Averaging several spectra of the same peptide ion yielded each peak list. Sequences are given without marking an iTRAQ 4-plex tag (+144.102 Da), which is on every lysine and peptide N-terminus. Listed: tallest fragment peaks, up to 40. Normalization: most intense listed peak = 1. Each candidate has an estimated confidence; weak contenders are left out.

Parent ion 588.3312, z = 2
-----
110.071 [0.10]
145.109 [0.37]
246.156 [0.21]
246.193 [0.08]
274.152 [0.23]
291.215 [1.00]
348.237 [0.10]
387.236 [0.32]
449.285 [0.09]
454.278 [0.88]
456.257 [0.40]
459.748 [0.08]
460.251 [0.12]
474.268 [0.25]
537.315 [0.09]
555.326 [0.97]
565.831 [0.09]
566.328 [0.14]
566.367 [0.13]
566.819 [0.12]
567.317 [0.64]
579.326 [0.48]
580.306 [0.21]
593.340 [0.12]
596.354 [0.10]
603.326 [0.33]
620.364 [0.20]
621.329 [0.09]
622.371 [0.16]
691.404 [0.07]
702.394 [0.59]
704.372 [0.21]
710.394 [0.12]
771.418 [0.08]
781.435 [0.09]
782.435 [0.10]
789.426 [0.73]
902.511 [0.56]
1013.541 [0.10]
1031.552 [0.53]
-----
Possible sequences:
  ELSFTYK, 99%
Order taken from the database: none
Fragment ions: {"291.215": "y_1", "555.326": "y_3", "454.278": "y_2", "789.426": "y_5", "702.394": "y_4", "902.511": "y_6", "579.326": "p-H2O++", "456.257": "b_3-H2O", "145.109": "whole tag", "603.326": "b_4-H2O", "387.236": "b_2", "474.268": "b_3", "274.152": "b_1", "704.372": "b_5-H2O", "246.156": "a_1", "537.315": "y_3-H2O", "771.418": "y_5-H2O"}

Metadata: Taxonomy: Plasmodium falciparum. The fragmentation method was HCD.